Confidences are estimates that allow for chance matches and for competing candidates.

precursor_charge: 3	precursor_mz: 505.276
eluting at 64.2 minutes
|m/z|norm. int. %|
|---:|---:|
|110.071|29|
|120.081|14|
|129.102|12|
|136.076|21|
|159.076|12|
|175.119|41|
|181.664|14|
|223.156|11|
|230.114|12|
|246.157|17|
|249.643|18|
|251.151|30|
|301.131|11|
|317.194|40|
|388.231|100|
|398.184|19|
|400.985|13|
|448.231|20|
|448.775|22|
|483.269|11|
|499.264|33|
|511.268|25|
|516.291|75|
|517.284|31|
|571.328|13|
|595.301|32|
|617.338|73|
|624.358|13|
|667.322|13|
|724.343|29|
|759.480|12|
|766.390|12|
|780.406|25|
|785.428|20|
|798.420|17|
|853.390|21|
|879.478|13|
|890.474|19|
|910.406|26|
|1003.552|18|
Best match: LPYHLSSVTQAAAR, 0.99
Molecular formula: C67H108N20O20; Calculated mass: 1512.8049 Da; Share of listed intensity explained: 64%; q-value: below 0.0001; Protein: Histidinol-phosphate aminotransferase (hisC, P9WML7); Protein's organism: Mycobacterium tuberculosis; Precursor neutral mass: 1512.806 Da; Stretches of unproven order: L1-H4
Labelled peaks:
- imm(H), 110.071
- imm(Y), 136.076
- y1, 175.119
- internal HL-CO, 223.156
- internal TQ, 230.114
- y2, 246.157
- internal HL, 251.151
- internal YH, 301.131
- y3, 317.194
- y4, 388.231
- internal PYH, 398.184
- b4, 511.268
- y5, 516.291
- y6, 617.338
- b5, 624.358
- b7-H2O, 780.406
- y8-H2O, 785.428
- b7, 798.420
- b8-H2O, 879.478
- y9, 890.474
- y10, 1003.552
Another precursor seems to contribute: TGEEFSWR/2 at m/z 506.23, with b2 159.076, y3 448.231, y4 595.301, y5 724.343, y6 853.390, y7 910.406

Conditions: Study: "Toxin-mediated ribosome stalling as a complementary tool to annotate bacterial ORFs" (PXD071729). This sample is of Mycobacterium tuberculosis H37Rv origin. Digestion protease: trypsin. The mass spectrometer used for acquisition was Orbitrap Eclipse.